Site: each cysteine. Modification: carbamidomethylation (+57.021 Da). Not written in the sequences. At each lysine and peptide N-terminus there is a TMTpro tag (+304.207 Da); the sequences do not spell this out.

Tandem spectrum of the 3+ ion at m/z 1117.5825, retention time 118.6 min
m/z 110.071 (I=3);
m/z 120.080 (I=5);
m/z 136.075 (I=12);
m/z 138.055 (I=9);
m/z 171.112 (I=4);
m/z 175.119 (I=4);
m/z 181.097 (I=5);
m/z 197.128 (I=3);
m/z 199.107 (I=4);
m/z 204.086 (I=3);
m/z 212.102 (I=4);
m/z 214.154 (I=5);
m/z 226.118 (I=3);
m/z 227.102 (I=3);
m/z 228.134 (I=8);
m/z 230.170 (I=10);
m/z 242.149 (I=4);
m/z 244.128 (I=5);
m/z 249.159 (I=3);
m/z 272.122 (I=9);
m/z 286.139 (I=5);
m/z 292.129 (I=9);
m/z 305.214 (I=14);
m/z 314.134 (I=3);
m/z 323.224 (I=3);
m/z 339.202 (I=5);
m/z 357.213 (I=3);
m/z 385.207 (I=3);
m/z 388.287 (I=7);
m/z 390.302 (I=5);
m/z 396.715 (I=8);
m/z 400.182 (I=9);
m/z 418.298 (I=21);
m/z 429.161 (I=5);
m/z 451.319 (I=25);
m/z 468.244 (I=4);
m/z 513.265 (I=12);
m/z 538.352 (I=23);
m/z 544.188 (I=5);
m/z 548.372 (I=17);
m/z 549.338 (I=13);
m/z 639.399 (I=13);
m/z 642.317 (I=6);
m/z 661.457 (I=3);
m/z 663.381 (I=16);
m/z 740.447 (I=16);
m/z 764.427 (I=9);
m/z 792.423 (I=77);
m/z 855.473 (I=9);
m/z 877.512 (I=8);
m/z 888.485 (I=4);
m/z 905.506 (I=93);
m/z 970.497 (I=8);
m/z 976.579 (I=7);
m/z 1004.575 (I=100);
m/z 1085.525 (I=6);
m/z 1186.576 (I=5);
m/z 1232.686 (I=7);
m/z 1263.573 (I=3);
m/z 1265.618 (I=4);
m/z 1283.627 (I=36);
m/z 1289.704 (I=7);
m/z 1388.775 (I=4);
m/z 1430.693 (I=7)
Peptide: LMNELVIN(deam)GVQIYQFPTDDDTTSK
Match probability: 98%
Other possibilities: -
Modified residues: deamidation on N8
Elemental formula: C136[13C]14H238N30[15N]4O49S
Theoretical neutral mass: 3349.7249 Da
Error: +0.2 ppm
Share of listed intensity explained: 85%
Cleavages seen: 19 of 23
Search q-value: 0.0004
From protein: Septin-10 (Septin10, Q8C650)
Protein positions: 198-221
Observed mass: 3349.726 Da
Ion assignments: 1004.575 -> b6, 905.506 -> b5, 792.423 -> b4, 1283.627 -> y9, 451.319 -> y1, 538.352 -> y2, 418.298 -> b1, 740.447 -> y4, 663.381 -> b3, 305.214 -> whole tag, 549.338 -> b2, 639.399 -> y3, 136.075 -> imm Y, 272.122 -> N(deam)GV internal, 292.129 -> YQ internal, 855.473 -> y5, 400.182 -> N(deam)GVQ internal, 764.427 -> a4, 970.497 -> y6, 877.512 -> a5, 228.134 -> VQ internal, 1232.686 -> b8, 1430.693 -> y10, 976.579 -> a6, 1289.704 -> b9, 642.317 -> y9++, 1085.525 -> y7, 120.080 -> imm F, 544.188 -> PTDDD internal, 429.161 -> PTDD internal, 181.097 -> PT-H2O internal, 390.302 -> a1, 1186.576 -> y8, 214.154 -> QI-CO internal, 286.139 -> IN(deam)G internal, 1265.618 -> y9-H2O, 242.149 -> QI internal, 199.107 -> PT internal, 171.112 -> PT-CO internal, 1388.775 -> b10, 888.485 -> b5-NH3, 385.207 -> VIN(deam)G internal, 314.134 -> PTD internal

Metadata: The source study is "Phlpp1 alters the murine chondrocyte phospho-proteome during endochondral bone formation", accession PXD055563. Species sampled: Mus musculus. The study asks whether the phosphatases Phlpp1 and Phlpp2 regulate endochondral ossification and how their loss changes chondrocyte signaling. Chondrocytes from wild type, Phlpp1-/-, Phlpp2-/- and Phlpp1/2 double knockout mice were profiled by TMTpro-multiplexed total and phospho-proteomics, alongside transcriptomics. Conditions of this sample: material: chondrocytes; extract: total protein (unenriched); fraction: 04. The protease used was trypsin. Which instrument? Orbitrap Fusion Lumos.